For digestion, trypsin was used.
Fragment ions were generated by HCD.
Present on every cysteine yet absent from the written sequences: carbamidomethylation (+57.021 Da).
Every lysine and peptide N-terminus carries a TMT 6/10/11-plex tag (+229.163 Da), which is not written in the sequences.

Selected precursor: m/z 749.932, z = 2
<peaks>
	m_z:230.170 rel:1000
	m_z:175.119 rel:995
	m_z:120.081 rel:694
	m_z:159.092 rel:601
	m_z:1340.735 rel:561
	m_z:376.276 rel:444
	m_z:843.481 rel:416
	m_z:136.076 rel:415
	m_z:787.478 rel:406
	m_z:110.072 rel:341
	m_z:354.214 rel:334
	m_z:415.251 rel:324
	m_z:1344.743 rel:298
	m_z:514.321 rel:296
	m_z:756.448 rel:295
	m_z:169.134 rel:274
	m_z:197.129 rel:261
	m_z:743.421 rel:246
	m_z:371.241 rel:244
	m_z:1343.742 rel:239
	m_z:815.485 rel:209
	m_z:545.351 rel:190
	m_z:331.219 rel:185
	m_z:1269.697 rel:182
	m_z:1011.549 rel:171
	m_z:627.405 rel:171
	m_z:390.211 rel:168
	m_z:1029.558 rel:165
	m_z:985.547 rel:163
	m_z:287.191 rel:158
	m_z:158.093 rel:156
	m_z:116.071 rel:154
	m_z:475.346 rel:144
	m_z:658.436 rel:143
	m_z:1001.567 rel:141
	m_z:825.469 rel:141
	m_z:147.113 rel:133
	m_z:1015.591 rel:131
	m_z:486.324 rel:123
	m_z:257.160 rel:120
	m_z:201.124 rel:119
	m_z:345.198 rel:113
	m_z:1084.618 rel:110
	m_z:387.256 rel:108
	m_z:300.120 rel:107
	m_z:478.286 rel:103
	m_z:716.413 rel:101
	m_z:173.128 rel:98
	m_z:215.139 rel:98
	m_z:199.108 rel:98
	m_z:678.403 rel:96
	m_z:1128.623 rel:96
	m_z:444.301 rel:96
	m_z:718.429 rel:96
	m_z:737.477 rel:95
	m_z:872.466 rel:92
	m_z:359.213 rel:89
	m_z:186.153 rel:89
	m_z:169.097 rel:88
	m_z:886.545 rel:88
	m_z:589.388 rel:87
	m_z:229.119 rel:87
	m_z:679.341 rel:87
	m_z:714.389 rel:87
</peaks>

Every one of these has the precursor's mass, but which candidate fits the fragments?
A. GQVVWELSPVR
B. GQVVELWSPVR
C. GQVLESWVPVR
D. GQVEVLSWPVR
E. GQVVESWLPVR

The answer is C, GQVLESWVPVR. The matched b and y ions number 8 for A, 8 for B, 14 for C, 8 for D and 8 for E.

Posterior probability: 99%
Ion assignments:
158.093: y1-NH3
159.092: imm W
175.119: y1
230.170: whole tag
257.160: y2-NH3
287.191: b1
354.214: y3-NH3
371.241: y3
387.256: a2
415.251: b2
486.324: a3
514.321: b3
627.405: b4
743.421: y6
756.448: b5
815.485: a6
825.469: b6-H2O
843.481: b6
872.466: y7
985.547: y8
1001.567: a7
1011.549: b7-H2O
1029.558: b7
1084.618: y9
1128.623: b8